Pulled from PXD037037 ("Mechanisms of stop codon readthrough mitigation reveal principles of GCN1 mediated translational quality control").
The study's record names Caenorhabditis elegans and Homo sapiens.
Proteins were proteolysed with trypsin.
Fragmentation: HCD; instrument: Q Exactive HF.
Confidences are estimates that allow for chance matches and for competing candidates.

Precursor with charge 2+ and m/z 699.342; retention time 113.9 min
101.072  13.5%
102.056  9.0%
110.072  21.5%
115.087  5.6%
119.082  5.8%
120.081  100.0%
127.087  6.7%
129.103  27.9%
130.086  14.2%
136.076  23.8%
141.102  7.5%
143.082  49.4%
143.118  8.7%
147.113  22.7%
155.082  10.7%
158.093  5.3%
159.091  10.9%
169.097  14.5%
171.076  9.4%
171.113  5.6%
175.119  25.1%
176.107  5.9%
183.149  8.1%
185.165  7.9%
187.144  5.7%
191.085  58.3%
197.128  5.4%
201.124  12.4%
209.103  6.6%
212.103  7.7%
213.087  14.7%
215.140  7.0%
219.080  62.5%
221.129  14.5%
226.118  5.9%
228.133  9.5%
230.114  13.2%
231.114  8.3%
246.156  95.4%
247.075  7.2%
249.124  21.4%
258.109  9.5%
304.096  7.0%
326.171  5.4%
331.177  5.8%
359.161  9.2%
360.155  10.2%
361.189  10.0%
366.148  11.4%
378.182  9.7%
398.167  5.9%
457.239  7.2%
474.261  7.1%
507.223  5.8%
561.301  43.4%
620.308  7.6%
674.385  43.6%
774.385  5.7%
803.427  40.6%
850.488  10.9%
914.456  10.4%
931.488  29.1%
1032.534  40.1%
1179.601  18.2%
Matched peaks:
175.119,y1 +R
246.156,y2 +A
561.301,y5 +SLD
674.385,y6 +I
803.427,y7 +E
931.488,y8 +Q
1032.534,y9 +T
1179.601,y10 +F
219.080,b2 +SM
366.148,b3 +F
158.093,y1-NH3
457.239,y4-NH3
914.456,y8-NH3
191.085,a2
201.124,IS internal
212.103,TQ-H2O internal
221.129,FT-CO internal
230.114,TQ internal
231.114,FT-H2O internal
249.124,FT internal
258.109,QE internal
101.072,Q immonium
102.056,E immonium
120.081,F immonium
Top candidate: SMFTQEISLDAR (very high)
Elemental formula: C59H96N16O21S; Theoretical neutral mass: 1396.6657 Da; Share of listed intensity explained: 62%; Bond coverage: 8 of 11; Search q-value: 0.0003; Protein match: K Homology domain-containing protein (vgln-1, Q17832); Organism: Caenorhabditis elegans; Observed mass: 1396.669 Da